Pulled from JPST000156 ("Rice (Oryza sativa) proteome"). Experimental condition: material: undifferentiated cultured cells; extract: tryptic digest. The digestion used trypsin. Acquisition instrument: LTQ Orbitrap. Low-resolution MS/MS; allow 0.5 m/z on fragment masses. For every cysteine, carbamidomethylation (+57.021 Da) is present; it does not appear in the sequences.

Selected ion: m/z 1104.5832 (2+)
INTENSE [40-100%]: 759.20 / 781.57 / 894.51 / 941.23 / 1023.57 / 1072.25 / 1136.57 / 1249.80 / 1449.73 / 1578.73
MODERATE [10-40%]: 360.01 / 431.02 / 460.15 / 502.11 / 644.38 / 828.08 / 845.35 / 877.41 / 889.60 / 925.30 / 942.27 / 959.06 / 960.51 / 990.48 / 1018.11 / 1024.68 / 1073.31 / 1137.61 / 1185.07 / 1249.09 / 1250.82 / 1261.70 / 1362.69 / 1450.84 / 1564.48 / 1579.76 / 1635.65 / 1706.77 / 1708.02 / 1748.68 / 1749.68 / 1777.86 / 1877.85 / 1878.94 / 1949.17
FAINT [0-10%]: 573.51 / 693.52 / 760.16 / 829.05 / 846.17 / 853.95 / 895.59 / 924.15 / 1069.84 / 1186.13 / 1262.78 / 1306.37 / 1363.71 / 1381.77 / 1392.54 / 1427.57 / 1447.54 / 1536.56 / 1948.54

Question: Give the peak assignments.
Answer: 460.15: y4; 644.38: y6 +AI; 894.51: y8 +LH; 1023.57: y9 +E; 1136.57: y10 +L; 1249.80: y11 +I; 1362.69: y12 +L; 1449.73: y13 +S; 1578.73: y14 +E; 1706.77: y15 +Q; 853.95: y15(2+); 1777.86: y16 +A; 889.60: y16(2+); 960.51: y18(2+) +AA; 1018.11: y19(2+) +D; 360.01: b3 +(ac)-MDA; 431.02: b4 +A; 502.11: b5 +A; 759.20: b7 +QE; 1072.25: b10 +SLI; 1427.57: b13 +LEL; 1635.65: b15 +HA; 1748.68: b16 +I; 1877.85: b17 +E; 877.41: y8-NH3; 828.08: b8-H2O; 941.23: b9-H2O; 760.16: b7 iso1; 829.05: b8-H2O iso1; 895.59: y8 iso1; 1024.68: y9 iso1; 1073.31: b10 iso1; 1137.61: y10 iso1; 1250.82: y11 iso1; 1363.71: y12 iso1; 1450.84: y13 iso1; 1579.76: y14 iso1; 1749.68: b16 iso1; 1878.94: b17 iso1

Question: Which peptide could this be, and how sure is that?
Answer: {"(ac)-MDAAAQESLILELHAIEAIK": 0.99}

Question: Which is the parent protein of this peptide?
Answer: Uridine 5'-monophosphate synthase (UMPS1, Q9LDN2), residues 1 to 20.

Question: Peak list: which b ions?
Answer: b3, b4, b5, b7, b10, b13, b15, b16 and b17.

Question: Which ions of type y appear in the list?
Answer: y4, y6, y8, y9, y10, y11, y12, y13, y14, y15, y16, y18 and y19.

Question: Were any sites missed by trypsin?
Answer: No missed sites.